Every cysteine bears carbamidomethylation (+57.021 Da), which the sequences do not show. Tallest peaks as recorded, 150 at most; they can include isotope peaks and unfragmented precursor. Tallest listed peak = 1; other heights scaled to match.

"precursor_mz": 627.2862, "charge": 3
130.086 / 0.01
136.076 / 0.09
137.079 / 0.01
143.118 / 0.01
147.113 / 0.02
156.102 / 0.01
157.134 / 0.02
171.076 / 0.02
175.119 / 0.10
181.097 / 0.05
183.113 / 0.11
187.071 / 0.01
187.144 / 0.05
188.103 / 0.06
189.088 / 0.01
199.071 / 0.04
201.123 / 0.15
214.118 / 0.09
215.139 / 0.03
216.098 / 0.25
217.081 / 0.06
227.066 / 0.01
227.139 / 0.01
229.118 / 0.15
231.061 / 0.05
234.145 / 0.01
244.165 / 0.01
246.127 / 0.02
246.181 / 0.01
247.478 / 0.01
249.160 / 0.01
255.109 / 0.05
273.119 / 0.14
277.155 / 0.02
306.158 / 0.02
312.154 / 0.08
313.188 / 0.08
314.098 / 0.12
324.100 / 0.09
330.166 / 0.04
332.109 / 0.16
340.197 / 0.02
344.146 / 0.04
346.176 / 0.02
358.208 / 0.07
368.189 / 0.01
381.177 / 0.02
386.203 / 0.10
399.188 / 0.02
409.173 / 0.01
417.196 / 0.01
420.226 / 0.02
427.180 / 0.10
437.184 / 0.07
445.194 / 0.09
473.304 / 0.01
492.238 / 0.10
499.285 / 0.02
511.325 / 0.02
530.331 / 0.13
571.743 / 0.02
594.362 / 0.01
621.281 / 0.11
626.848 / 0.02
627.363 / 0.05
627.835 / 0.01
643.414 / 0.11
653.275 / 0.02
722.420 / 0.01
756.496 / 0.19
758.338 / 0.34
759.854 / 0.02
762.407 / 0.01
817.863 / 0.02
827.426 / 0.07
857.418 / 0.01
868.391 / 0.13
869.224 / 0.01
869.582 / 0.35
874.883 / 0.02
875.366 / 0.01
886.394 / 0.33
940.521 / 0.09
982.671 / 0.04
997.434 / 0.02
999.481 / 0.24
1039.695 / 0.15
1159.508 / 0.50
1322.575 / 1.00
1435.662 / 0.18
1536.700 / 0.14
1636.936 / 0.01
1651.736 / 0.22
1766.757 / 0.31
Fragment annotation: y1 +R 175.119, y2 +M 306.158, y3 +W 492.238, y4 +E 621.281, y5 +H 758.338, y6 +Q 886.394, y7 +I 999.481, y8 +C 1159.508, y9 +Y 1322.575, y10 +I 1435.662, y11 +T 1536.700, y12 +D 1651.736, y13 +D 1766.757, b2 +ID 229.118, b3 +D 344.146, b4 +T 445.194, y6-18 868.391, y8-17^2+ 571.743, y9-17^2+ 653.275, y11-18^2+ 759.854, y12-17^2+ 817.863, y13-18^2+ 874.883, y13-17^2+ 875.366, b4-18 427.180, a2 201.123, a4 417.196, internal-TI-28 187.144, internal-DT-28 189.088, internal-DT-18 199.071, internal-TI 215.139, internal-DT 217.081, internal-DD 231.061, internal-IY-28 249.160, internal-IY 277.155, internal-DTI-18 312.154, internal-DDT-18 314.098, internal-YC 324.100, internal-DTI 330.166, internal-DDT 332.109, internal-IYC 437.184, Y immonium 136.076, Y immonium isotope 137.079
Possible sequences:
#1 IDDTIYCIQHEWMR (99%)
Calculated monoisotopic mass: 1878.8393 Da
Precursor error: -1.3 ppm
Bond coverage: 13 of 13
From protein: Mitochondrial-processing peptidase subunit beta (NEMVEDRAFT_v1g168160, A7S9Y6)
Neutral mass: 1878.837 Da

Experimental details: Derived from Nematostella vectensis. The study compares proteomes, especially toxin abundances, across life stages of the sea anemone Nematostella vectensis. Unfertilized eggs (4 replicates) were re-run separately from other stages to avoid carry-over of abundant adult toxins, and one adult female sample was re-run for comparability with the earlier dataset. Protease used: trypsin. Instrument used: Q Exactive. The software merged each recognised isotope cluster into one peak at charge 1.